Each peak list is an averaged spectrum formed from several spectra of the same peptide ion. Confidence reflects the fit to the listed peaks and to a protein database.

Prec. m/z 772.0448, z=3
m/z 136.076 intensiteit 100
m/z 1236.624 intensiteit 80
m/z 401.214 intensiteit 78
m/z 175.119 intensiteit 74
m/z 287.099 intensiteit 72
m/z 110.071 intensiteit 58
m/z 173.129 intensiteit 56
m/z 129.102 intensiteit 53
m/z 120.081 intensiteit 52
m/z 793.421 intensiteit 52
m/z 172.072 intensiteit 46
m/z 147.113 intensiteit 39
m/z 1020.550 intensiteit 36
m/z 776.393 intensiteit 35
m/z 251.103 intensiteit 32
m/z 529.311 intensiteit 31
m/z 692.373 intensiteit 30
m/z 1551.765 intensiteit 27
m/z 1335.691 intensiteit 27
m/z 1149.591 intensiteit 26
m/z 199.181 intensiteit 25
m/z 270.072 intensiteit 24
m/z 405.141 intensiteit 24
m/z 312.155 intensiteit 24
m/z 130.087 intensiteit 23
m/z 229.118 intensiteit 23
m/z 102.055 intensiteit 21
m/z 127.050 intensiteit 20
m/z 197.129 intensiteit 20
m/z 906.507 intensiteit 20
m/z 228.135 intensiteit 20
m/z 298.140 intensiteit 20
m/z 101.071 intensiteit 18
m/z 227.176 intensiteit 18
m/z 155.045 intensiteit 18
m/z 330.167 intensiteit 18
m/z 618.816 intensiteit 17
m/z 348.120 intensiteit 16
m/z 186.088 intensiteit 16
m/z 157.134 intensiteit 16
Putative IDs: {"GNDYSILN(+0.98)TVSENLTYKPER": "99%"}
Matched intensity: 69%
Source protein: Argininosuccinate synthase (argG, P0A6E4)
Species: Escherichia coli
Order not fixed by the main ion series: G1-N2, Y4-L7, N8-T9, P18-E19
Peak annotations:
m/z 136.076 intensiteit 100 (Imm-Y)
m/z 1236.624 intensiteit 80 (y10+)
m/z 401.214 intensiteit 78 (y3+)
m/z 175.119 intensiteit 74 (y1+)
m/z 287.099 intensiteit 72 (b3+)
m/z 110.071 intensiteit 58 (?)
m/z 173.129 intensiteit 56 (?)
m/z 129.102 intensiteit 53 (?)
m/z 120.081 intensiteit 52 (?)
m/z 793.421 intensiteit 52 (y6+)
m/z 172.072 intensiteit 46 (b2+)
m/z 147.113 intensiteit 39 (?)
m/z 1020.550 intensiteit 36 (y8+)
m/z 776.393 intensiteit 35 (y13++)
m/z 251.103 intensiteit 32 (int. YS)
m/z 529.311 intensiteit 31 (y4+)
m/z 692.373 intensiteit 30 (y5+)
m/z 1551.765 intensiteit 27 (y13+)
m/z 1335.691 intensiteit 27 (y11+)
m/z 1149.591 intensiteit 26 (y9+)
m/z 199.181 intensiteit 25 (int. IL-CO)
m/z 270.072 intensiteit 24 (b3-NH3+)
m/z 405.141 intensiteit 24 (?)
m/z 312.155 intensiteit 24 (int. LN(+0.98)T-H2O)
m/z 130.087 intensiteit 23 (?)
m/z 229.118 intensiteit 23 (int. LN(+0.98))
m/z 102.055 intensiteit 21 (Imm-E)
m/z 127.050 intensiteit 20 (?)
m/z 197.129 intensiteit 20 (?)
m/z 906.507 intensiteit 20 (y7+)
m/z 228.135 intensiteit 20 (int. NL)
m/z 298.140 intensiteit 20 (?)
m/z 101.071 intensiteit 18 (?)
m/z 227.176 intensiteit 18 (int. IL)
m/z 155.045 intensiteit 18 (b2-NH3+)
m/z 330.167 intensiteit 18 (int. LN(+0.98)T)
m/z 618.816 intensiteit 17 (y10++)
m/z 348.120 intensiteit 16 (?)
m/z 186.088 intensiteit 16 (?)
m/z 157.134 intensiteit 16 (?)

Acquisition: Source species: Escherichia coli. For these spectra the fragmentation method was HCD.